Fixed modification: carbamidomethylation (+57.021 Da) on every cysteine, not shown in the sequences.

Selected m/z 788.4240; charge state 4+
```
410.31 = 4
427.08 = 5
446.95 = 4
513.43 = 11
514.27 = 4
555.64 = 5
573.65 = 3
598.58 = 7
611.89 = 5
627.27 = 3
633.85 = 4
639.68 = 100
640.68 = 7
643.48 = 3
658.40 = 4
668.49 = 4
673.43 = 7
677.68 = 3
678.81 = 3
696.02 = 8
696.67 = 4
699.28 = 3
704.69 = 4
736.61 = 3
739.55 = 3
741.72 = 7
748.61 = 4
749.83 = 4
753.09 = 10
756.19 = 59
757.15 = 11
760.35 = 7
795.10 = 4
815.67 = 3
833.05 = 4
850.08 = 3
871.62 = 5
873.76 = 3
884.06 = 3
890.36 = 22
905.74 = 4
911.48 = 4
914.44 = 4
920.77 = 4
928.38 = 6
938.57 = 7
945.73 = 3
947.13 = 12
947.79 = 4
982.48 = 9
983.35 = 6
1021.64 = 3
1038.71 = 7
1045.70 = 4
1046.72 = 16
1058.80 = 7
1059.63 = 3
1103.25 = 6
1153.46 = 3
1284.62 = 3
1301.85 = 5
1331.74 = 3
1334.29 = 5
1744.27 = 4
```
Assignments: -
First choice: no confident match

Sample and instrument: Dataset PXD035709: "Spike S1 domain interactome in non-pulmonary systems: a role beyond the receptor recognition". This sample is of Homo sapiens origin. Peptides were generated by digestion with trypsin. MS instrument: LTQ | fragmentation: CID. MS2 resolution: low (0.5 m/z tolerance).